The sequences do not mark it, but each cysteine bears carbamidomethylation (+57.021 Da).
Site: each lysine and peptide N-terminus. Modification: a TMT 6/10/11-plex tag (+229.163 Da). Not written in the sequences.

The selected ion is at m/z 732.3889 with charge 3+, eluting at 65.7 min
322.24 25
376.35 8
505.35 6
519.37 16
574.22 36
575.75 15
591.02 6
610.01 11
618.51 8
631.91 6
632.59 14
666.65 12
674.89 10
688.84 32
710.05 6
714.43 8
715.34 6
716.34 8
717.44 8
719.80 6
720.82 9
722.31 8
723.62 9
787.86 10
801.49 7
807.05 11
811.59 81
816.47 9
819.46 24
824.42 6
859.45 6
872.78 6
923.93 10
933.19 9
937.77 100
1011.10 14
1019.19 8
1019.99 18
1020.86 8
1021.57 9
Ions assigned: 322.24 y2 +FR, 722.31 y6, 819.46 y7 +P, 811.59 y15^2, 933.19 y17^2 +QD, 574.22 b3 +TQD, 519.37 b8^2, 575.75 b9^2 +L, 632.59 b10^2 +I, 688.84 b11^2 +L, 816.47 b14^2 +PAS, 937.77 b16^2 +IE, 1011.10 b17^2 +F, 801.49 y7-H2O, 923.93 y17-H2O^2, 714.43 b5-H2O
Putative peptide: TQDASGPELILPASIEFR + a sodium ion in place of a proton (+21.982 Da) (site open)
Est. probability: 40%
Neutral mass: 2194.145 Da

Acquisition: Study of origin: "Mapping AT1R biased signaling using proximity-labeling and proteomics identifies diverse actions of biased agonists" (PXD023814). Sample species: Homo sapiens. Sample conditions: material: cells (streptavidin-enriched proximity-labeled proteins); genotype: doxycycline-inducible AT1R-APEX overexpression; extract: biotin-streptavidin enrichment; method: TMT multiplexed labeling, Orbitrap. Digestion of the proteins employed trypsin. Fragmentation mode: CID. Fragments were measured at unit resolution, so match them within 0.5 m/z.